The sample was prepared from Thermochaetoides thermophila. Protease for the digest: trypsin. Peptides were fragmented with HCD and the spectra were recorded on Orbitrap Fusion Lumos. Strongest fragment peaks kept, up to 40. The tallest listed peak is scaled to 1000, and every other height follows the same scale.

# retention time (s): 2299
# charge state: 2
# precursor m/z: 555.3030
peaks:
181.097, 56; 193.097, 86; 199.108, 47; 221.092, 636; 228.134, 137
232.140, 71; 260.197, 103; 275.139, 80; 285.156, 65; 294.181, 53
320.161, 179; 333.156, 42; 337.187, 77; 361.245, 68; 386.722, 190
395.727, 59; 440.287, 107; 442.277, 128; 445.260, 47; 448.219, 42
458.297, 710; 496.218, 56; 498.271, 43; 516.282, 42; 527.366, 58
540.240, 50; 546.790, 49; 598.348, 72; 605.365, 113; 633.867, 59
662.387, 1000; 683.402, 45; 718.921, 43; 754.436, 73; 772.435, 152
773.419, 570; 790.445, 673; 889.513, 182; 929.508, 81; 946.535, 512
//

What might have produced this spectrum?
1. YGVQGFPTLK: almost certain

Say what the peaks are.
internal PT-H2O = 181.097 | a2 = 193.097 | internal PT = 199.108 | b2 = 221.092 | internal VQ = 228.134 | y2 = 260.197 | internal GVQ = 285.156 | y5-H2O++ = 294.181 | b3 = 320.161 | internal QGF = 333.156 | y3 = 361.245 | y7-H2O++ = 386.722 | y7++ = 395.727 | y4-H2O = 440.287 | y8++ = 445.260 | b4 = 448.219 | y4 = 458.297 | p-NH3++ = 546.790 | y5 = 605.365 | y6 = 662.387 | y7-H2O = 772.435 | y7-NH3 = 773.419 | y7 = 790.445 | y8 = 889.513 | y9-NH3 = 929.508 | y9 = 946.535

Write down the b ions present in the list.
b2, b3 and b4.

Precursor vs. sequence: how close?
Calc. m/z 555.3031, error -0.2 ppm.

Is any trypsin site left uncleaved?
Missed sites: 0.